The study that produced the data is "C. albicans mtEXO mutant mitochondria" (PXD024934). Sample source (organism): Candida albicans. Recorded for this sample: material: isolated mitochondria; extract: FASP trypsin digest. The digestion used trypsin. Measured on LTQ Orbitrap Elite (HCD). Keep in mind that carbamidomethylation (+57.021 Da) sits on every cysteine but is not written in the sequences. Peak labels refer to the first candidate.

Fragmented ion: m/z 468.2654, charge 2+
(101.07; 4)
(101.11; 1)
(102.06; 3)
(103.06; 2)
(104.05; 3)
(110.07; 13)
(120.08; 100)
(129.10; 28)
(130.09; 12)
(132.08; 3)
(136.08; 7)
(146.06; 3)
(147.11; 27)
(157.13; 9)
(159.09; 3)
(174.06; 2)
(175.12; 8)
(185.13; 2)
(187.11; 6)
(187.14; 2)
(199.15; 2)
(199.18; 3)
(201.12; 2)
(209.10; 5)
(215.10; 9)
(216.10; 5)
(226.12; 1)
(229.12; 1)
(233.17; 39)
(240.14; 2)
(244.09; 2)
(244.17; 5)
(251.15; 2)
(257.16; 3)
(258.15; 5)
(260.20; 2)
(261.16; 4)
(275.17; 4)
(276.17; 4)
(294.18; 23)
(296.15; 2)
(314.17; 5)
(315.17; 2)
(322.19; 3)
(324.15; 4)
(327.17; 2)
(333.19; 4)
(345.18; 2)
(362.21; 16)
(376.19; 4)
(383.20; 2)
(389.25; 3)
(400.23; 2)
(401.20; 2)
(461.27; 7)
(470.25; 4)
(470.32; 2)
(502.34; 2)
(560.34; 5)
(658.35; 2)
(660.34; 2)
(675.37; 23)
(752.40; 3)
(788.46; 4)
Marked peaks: 101.07 [imm(Q)], 101.11 [imm(K)], 120.08 [imm(F)], 129.10 [y1-H2O], 130.09 [y1-NH3], 147.11 [y1], 187.11 [int(VS)], 199.15 [int(VV)], 201.12 [int(ID-CO)], 215.10 [int(DV)], 216.10 [int(SQ)], 229.12 [int(ID)], 233.17 [a2], 257.16 [y2-H2O], 258.15 [y2-NH3], 261.16 [b2], 275.17 [y2], 314.17 [int(DVV)], 315.17 [int(VSQ)], 345.18 [y3-NH3], 362.21 [y3], 376.19 [b3], 401.20 [int(DVVS)], 461.27 [y4], 560.34 [y5], 658.35 [y6-NH3], 675.37 [y6], 788.46 [y7]
Rank 1: FIDVVSQK - firm, 99%
Chemical formula: C43H70N10O13; Share of listed intensity explained: 69%; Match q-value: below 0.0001; Protein match: Putative lipoate-protein ligase A (CAALFM_C602900CA, A0A1D8PQ09); Protein positions: 295-302; Protein's organism: Candida albicans